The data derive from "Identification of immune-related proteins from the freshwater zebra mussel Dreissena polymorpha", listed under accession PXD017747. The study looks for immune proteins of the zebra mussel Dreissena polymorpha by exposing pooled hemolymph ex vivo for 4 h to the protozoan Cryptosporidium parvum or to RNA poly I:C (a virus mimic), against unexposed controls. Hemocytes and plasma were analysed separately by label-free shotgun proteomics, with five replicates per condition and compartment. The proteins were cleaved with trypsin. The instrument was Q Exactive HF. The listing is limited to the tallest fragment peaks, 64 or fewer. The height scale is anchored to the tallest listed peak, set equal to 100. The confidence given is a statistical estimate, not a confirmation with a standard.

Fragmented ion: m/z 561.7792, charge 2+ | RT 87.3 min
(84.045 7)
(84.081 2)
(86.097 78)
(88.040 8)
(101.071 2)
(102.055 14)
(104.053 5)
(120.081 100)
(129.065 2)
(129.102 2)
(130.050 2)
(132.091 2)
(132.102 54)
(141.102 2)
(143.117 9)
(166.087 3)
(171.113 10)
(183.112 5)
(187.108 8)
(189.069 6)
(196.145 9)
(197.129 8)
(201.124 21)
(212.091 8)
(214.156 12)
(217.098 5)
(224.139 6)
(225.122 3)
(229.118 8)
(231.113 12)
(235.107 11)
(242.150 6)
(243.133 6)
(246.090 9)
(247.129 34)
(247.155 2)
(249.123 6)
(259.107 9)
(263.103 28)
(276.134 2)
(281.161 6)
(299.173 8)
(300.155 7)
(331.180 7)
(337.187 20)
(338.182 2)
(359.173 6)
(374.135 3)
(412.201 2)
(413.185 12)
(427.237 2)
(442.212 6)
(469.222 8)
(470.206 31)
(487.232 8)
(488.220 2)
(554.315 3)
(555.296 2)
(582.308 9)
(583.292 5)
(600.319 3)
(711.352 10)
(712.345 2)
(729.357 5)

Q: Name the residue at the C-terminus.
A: L/I, leucine or isoleucine.

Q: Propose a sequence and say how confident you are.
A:
  QIGMGLEFDL - 99%

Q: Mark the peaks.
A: imm(E-H2O) (84.045); imm(L/I) (86.097); imm(D) (88.040); a1 (101.071); imm(E) (102.055); imm(M) (104.053); imm(F) (120.081); y1 (132.102); internal IG-CO (143.117); internal IG (171.113); internal GM (189.069); a2 (214.156); b2-H2O (224.139); b2-NH3 (225.122); y2-H2O (229.118); internal FD-CO (235.107); b2 (242.150); internal LE (243.133); internal GMG (246.090); y2 (247.129); internal FD (263.103); b3-H2O (281.161); b3 (299.173); internal GLE (300.155); internal IGMG (359.173); b4-H2O (412.201); b4-NH3 (413.185); b5-H2O (469.222); b5-NH3 (470.206); b5 (487.232); b6-H2O (582.308); b6-NH3 (583.292); b6 (600.319); b7-H2O (711.352); b7-NH3 (712.345); b7 (729.357)

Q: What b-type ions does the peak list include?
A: b2, b3, b5, b6 and b7.

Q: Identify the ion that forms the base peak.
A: The peak at m/z 120.081 belongs to imm(F), i.e. the immonium ion of phenylalanine.

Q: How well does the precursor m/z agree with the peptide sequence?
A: Compared with the calculated m/z (561.7786), the error amounts to +1.0 ppm.

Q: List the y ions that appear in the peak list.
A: y1 and y2.